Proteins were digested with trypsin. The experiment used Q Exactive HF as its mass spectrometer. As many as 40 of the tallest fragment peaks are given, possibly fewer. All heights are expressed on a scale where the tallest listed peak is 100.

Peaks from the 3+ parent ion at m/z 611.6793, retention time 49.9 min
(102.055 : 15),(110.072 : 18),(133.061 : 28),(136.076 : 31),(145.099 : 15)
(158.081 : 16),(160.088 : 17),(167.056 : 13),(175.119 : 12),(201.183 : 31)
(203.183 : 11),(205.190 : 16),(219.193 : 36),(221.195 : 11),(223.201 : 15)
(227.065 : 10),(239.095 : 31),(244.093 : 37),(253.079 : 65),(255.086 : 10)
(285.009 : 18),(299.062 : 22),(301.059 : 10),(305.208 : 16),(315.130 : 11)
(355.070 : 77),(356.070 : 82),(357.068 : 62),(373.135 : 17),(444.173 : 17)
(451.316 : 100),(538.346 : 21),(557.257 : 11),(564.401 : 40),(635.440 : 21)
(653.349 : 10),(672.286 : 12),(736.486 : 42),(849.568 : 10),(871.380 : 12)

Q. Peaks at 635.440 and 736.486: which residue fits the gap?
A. The residue mass of threonine (T) is 101.048, which matches the gap of 101.046.

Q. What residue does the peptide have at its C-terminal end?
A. Residue: lysine (K).

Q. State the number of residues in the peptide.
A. 14 residues in total.

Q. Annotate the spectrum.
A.
102.06  E immonium
227.07  b2-NH3
244.09  b2
315.13  internal DAQ
373.14  b3
444.17  b4
451.32  y1
557.26  b5
564.40  y2
635.44  y3
672.29  b6
736.49  y4
849.57  y5
871.38  b8

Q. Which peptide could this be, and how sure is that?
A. DQEALDAQLITAIK(itraq8) (firm, 99%)

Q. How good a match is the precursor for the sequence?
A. Error -2.0 ppm vs. calculated m/z 611.6805.

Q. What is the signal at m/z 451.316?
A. m/z: 451.316 | Ion: y1 | Description: the last residue (K), charge 1+

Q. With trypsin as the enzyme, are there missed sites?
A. None.